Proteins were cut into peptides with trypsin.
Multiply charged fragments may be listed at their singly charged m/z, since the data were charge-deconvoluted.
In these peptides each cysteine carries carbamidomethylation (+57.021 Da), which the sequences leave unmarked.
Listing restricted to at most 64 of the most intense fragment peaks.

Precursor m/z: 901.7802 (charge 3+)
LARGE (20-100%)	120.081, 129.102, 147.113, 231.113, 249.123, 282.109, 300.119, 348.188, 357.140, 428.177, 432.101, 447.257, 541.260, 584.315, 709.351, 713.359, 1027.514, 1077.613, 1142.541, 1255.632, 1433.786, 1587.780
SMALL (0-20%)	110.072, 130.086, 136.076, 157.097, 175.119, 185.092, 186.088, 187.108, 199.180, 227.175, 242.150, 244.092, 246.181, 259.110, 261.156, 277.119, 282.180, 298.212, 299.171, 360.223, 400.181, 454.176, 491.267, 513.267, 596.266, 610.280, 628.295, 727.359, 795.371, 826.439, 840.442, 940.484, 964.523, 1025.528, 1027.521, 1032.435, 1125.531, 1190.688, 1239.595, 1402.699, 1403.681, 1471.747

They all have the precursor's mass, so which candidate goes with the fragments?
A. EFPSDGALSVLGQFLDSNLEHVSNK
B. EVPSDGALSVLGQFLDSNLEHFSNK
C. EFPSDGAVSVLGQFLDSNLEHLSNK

Best fit: A
Matched b and y ions per candidate: 14 for A, 3 for B and 6 for C.

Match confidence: 0.99
Labelled peaks: {"y1": 147.113, "y2": 261.156, "y3": 348.188, "y4": 447.257, "y5": 584.315, "y6": 713.359, "y7": 826.439, "y8": 940.484, "y9": 1027.514, "y10": 1142.541, "y11": 1255.632, "y12": 1402.699, "y14": 1587.780, "b2": 277.119, "y1-H2O": 129.102, "y1-NH3": 130.086, "y19-NH3^2+": 1027.521, "b2-H2O": 259.110, "a2": 249.123, "PS-CO internal": 157.097, "PS internal": 185.092, "GQ internal": 186.088, "SV internal": 187.108, "GAL internal": 242.150, "DGA internal": 244.092, "PSD-H2O internal": 282.109, "LGQ internal": 299.171, "PSD internal": 300.119, "PSDG internal": 357.140, "PSDGA internal": 428.177, "PSDGAL internal": 541.260, "immonium H": 110.072, "immonium F": 120.081}